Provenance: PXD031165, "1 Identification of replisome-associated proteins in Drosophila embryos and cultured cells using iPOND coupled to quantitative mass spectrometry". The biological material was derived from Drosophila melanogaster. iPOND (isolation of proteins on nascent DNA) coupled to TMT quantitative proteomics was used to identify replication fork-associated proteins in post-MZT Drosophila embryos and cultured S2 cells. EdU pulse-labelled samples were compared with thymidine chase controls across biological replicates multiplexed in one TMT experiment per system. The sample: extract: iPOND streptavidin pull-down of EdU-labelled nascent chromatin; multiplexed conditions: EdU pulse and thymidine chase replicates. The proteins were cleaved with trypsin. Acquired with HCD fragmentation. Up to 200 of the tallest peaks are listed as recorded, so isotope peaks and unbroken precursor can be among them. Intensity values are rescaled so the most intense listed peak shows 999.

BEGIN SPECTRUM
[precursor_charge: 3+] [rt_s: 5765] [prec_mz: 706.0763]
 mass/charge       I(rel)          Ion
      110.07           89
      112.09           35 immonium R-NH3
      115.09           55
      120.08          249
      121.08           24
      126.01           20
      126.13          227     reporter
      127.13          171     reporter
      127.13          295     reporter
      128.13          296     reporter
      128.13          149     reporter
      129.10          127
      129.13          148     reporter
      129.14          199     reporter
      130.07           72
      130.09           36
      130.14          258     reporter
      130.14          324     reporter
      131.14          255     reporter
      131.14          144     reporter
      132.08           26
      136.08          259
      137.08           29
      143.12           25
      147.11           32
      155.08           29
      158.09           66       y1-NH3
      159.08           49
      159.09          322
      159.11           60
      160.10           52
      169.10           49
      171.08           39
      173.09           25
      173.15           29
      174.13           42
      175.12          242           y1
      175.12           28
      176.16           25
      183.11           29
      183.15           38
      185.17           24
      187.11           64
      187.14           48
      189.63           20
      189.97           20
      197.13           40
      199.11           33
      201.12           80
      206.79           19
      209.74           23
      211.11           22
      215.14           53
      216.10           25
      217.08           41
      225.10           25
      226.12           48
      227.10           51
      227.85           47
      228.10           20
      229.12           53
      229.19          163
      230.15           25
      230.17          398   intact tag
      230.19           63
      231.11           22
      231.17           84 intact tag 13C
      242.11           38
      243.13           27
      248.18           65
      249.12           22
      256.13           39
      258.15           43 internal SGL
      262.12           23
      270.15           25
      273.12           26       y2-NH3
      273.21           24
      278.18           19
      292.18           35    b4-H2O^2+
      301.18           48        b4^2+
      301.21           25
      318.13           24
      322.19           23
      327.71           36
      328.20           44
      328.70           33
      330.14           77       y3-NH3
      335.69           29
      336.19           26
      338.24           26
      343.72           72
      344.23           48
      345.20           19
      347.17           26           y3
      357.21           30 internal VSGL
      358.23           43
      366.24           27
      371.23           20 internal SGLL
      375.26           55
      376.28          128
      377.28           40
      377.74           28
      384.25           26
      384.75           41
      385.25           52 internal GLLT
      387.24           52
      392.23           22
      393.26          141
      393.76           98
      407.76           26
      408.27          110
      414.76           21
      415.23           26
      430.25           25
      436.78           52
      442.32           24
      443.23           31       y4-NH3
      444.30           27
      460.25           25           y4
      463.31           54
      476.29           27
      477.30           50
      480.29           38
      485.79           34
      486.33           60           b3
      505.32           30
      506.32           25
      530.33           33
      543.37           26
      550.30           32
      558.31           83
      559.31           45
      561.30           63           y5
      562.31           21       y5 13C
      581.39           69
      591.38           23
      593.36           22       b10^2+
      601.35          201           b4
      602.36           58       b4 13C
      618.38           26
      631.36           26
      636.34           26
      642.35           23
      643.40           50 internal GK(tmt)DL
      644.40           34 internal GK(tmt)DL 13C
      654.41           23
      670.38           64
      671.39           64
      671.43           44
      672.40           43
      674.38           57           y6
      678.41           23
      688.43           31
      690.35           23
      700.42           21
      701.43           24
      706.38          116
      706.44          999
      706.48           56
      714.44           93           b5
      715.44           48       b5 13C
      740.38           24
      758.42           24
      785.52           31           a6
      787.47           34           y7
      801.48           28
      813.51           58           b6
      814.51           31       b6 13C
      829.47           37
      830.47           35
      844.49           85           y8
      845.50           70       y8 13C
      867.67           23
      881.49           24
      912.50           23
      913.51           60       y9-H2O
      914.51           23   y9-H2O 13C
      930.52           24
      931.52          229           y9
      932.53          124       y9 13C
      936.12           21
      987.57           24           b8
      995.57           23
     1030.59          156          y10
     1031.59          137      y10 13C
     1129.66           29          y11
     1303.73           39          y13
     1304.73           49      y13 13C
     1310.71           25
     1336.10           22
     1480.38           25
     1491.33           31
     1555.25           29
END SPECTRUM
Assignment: AGK(tmt)DLVSSVVSGLLTIGDR 0.99
Modifications: a TMT 6/10/11-plex tag on K3; Chemical formula: C89[13C]4H163N24[15N]O30; Calculated monoisotopic mass: 2115.2102 Da; Order taken from the database: A1-K3, G17-D18